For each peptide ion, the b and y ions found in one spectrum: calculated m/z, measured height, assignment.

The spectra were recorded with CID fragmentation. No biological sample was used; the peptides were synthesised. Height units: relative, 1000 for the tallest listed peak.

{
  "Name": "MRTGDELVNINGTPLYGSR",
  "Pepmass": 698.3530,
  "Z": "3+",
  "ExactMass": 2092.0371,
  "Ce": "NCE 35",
  "mass_to_charge": [223.613, 241.622, 262.151, 288.149, 298.164, 319.172, 346.690, 389.197, 397.214, 402.189, 425.725, 446.218, 451.724, 482.236, 508.745, 539.288, 561.245, 565.287, 595.320, 596.309, 622.309, 650.819, 690.288, 692.373, 701.343, 702.386, 749.870, 766.907, 793.420, 803.372, 806.412, 824.420, 850.442, 887.943, 902.440, 903.455, 959.970, 964.485, 981.506, 1016.483, 1077.569, 1129.567, 1191.612, 1243.610, 1290.680, 1300.631, 1401.679, 1403.764, 1704.855],
  "abundance": [1, 2, 21, 23, 5, 140, 323, 6, 64, 36, 7, 11, 147, 194, 354, 81, 58, 645, 99, 222, 257, 189, 94, 1000, 4, 1, 9, 10, 146, 214, 89, 4, 442, 180, 374, 180, 44, 654, 11, 251, 56, 109, 74, 24, 2, 14, 59, 21, 1],
  "annotation": ["b4++", "y4++", "y2", "b2", "y5++", "y3", "y6++", "b3", "y7++", "b7++", "y8++", "b4", "b8++", "y4", "b9++", "y10++", "b5", "b10++", "y5", "y11++", "b11++", "b12++", "b6", "y6", "b13++", "y13++", "b14++", "y14++", "y7", "b7", "b15++", "y15++", "y8", "b16++", "b8", "y17++", "b18++", "y9", "y18++", "b9", "y10", "b10", "y11", "b11", "y12", "b12", "b13", "y13", "y16"]
}

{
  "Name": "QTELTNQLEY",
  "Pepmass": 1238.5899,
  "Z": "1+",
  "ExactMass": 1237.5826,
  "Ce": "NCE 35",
  "mass_to_charge": [359.156, 424.208, 472.240, 552.266, 573.288, 666.309, 687.331, 767.357, 815.389, 880.441, 928.473, 1009.484, 1057.516, 1110.531],
  "abundance": [8, 4, 19, 78, 25, 107, 134, 123, 198, 169, 380, 113, 1000, 11],
  "annotation": ["b3", "y3", "b4", "y4", "b5", "y5", "b6", "y6", "b7", "y7", "b8", "y8", "b9", "y9"]
}

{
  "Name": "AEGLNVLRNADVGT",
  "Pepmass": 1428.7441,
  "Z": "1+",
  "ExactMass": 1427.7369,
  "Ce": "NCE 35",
  "mass_to_charge": [485.235, 584.304, 697.388, 732.363, 845.448, 853.489, 944.516, 967.532, 1038.569, 1058.559, 1153.596, 1171.643, 1228.664, 1252.664, 1309.686, 1357.707],
  "abundance": [1, 5, 3, 9, 6, 44, 14, 26, 32, 12, 1000, 9, 323, 39, 62, 3],
  "annotation": ["b5", "b6", "b7", "y7", "y8", "b8", "y9", "b9", "b10", "y10", "b11", "y11", "y12", "b12", "b13", "y13"]
}